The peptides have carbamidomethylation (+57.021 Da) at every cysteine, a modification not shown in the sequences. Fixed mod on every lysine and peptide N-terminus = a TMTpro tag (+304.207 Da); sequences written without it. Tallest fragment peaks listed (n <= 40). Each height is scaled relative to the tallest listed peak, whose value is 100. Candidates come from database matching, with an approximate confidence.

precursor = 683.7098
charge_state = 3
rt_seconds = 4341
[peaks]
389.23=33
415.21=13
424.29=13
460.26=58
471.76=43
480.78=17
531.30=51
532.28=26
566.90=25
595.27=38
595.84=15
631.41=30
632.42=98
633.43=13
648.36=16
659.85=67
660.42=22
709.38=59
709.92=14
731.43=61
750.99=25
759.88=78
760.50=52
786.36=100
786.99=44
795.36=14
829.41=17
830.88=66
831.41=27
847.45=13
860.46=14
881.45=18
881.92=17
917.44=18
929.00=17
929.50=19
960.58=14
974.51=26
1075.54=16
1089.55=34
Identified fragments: 389.23 = y3; 460.26 = y4; 531.30 = y5; 632.42 = y6; 731.43 = y7; 860.46 = y8; 917.44 = y9; 974.51 = y10; 1089.55 = y11; 631.41 = b3; 847.45 = b5; 424.29 = b5^2+; 960.58 = b6; 480.78 = b6^2+; 1075.54 = b7; 566.90 = b8^2+; 595.27 = b9^2+; 659.85 = b10^2+; 709.38 = b11^2+; 795.36 = b13^2+; 830.88 = b14^2+; 881.45 = b15^2+; 829.41 = b5-18; 786.36 = b13-18^2+; 929.00 = b16-18^2+; 750.99 = b12-18^2+ or y15-17^2+; 759.88 = b12^2+ or y15^2+; 633.43 = y6 isotope
Plausible peptides:
#1 QVVESLDGGEVTAATLR: 0.99
PTMs: only the fixed ones; Molecular formula: C81[13C]7H150N22[15N]2O31; Calculated mass: 2048.1074 Da; Precursor mass error: +0.1 ppm; Share of listed intensity explained: 77%; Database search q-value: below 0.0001; Source protein: Putative lipoprotein (KY5_3557, A0A291QAS8); Precursor neutral mass: 2048.108 Da; Order not fixed by the main ion series: Q1-V3, E4-S5, L16-R17

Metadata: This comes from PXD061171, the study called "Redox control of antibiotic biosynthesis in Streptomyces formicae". The sample analysed here came from Streptomyces formicae. The sample: material: whole-cell biomass; medium: SFM agar; time: 5 days growth. Digested with trypsin. Note that the data were acquired on Orbitrap Eclipse with CID fragmentation. The fragment scans are low resolution (about ±0.5 m/z).